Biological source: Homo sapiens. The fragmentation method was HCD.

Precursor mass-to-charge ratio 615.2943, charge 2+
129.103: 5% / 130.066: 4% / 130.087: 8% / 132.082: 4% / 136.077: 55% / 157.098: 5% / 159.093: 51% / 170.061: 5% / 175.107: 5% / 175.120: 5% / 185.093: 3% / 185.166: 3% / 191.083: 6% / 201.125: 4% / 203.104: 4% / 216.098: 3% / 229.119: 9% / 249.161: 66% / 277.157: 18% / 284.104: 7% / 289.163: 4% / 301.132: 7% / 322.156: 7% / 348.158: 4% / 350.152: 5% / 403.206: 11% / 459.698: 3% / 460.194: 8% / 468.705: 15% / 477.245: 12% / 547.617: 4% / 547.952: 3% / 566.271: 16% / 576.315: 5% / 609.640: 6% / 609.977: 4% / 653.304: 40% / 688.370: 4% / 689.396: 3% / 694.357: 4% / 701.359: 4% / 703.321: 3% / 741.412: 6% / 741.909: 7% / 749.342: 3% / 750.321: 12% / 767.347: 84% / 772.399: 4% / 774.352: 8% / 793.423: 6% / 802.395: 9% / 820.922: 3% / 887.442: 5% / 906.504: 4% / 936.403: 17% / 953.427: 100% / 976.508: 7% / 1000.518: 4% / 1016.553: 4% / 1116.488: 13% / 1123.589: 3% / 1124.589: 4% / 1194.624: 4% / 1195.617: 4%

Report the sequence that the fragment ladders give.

From precursor m/z 615.2943 and charge 2+, the neutral mass comes to 1228.574 Da.

In the y series, reading runs from the C-terminus and begins at water plus a proton (19.018):
y1 175.120: +156.102 = R
y2 289.163: +114.043 = N
y3 403.206: +114.043 = N
y4 566.271: +163.065 = Y
y5 653.304: +87.033 = S
y6 767.347: +114.043 = N
y7 953.427: +186.080 = W
y8 1116.488: +163.061 = Y
Remainder from the last y ion to MH+: 113.09 = L/I

The match is the peptide LYWNSYNNR. Its calculated mass is 1228.563 Da. The masses do not tell L from I, so that choice is not read from the ladders.

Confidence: 99%
Peak assignments: 136.077 (Y immonium), 159.093 (W immonium), 175.120 (y1), 249.161 (a2), 277.157 (b2), 289.163 (y2), 301.132 (int. WN), 322.156 (int. YW-28), 350.152 (int. YW), 403.206 (y3), 468.705 (y7-17(2+)), 566.271 (y4), 653.304 (y5), 749.342 (y6-18), 750.321 (y6-17), 767.347 (y6), 936.403 (y7-17), 953.427 (y7), 1116.488 (y8)